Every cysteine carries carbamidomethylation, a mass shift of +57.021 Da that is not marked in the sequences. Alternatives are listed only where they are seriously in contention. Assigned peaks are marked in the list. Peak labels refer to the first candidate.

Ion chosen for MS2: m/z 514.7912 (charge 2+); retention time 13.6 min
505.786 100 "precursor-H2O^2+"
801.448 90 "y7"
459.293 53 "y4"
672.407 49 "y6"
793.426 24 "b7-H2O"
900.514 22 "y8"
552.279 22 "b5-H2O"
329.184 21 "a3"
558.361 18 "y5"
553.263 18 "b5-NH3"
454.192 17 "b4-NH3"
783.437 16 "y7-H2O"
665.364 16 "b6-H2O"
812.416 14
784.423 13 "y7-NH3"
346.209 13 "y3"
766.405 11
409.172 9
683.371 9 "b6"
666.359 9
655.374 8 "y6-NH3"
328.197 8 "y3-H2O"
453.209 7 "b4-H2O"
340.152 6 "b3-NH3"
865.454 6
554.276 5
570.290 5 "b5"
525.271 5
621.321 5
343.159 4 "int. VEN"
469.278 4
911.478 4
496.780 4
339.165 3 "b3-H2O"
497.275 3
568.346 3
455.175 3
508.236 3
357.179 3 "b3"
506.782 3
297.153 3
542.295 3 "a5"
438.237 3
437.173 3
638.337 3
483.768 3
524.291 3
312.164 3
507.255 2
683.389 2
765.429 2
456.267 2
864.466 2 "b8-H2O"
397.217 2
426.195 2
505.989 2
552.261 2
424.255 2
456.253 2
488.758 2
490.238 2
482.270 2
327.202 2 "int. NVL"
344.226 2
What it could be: {"QVENVLQAK": "secure"}
Elemental formula: C44H77N13O15; Explained intensity: 80%; Termini: one end was not made by the enzyme; Residues the ladder does not order: Q7-K9

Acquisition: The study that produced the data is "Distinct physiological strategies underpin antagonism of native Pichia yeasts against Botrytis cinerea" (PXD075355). Species in the dataset: Pichia kudriavzevii and Pichia kluyveri. Conditions of this sample: material: cells from culture; treatment: mono-culture. Proteins were cut into peptides with trypsin. Instrument | timsTOF Pro.